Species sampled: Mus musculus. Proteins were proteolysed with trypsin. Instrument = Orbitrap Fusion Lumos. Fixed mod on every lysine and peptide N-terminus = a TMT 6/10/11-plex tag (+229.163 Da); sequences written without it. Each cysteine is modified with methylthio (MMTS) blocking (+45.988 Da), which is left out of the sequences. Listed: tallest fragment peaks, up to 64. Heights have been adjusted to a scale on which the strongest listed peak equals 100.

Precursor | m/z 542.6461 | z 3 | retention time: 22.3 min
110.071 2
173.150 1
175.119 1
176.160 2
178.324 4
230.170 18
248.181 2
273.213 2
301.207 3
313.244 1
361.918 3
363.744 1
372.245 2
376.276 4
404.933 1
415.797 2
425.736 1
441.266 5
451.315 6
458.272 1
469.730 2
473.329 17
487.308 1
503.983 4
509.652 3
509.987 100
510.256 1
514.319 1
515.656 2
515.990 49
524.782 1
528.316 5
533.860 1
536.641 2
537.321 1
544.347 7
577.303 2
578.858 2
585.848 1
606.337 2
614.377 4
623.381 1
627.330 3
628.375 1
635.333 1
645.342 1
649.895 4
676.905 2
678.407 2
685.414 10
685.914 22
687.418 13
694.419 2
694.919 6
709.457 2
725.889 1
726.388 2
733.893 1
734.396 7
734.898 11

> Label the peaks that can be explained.
230.170 = intact tag; 273.213 = a1; 301.207 = b1; 372.245 = b2; 376.276 = y1; 415.797 = y3^2; 441.266 = b3-H3PO4; 451.315 = y4^2; 473.329 = y2; 509.987 = precursor-H3PO4^3; 528.316 = b7-H3PO4^2; 536.641 = precursor-H2O^3; 544.347 = y6^2; 577.303 = b7^2; 578.858 = y7-H3PO4^2; 614.377 = y8-H3PO4^2; 627.330 = b5-H3PO4

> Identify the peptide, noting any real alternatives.
1) AAS(+79.97)GEAKPK (prob. 0.99)